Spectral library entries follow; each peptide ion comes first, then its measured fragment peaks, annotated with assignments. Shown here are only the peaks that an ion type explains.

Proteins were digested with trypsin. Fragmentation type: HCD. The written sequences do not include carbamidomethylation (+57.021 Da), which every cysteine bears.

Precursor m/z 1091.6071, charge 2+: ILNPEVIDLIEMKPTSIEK
129.1023;25 y1-H2O+
147.1130;18 y1+
199.1808;44 a2+
212.1018;26 internal NP
227.1021;17 internal PE
227.1756;37 b2+
276.1540;23 y2+
326.1707;48 internal PEV
341.1454;25 internal NPE
341.2173;40 b3+
440.2141;30 internal NPEV
567.3192;26 b5+
666.3711;26 b6+
674.3754;90 y6+
864.4449;35 y15-NH3++
921.5032;100 y16++
933.5143;38 y8+
978.5166;57 y17++
1062.5399;74 y9+
1175.6244;57 y10+
1288.6998;29 y11+
1403.7299;63 y12+
1516.8213;68 y13+
1615.9087;23 y14+
Estimated confidence: 0.99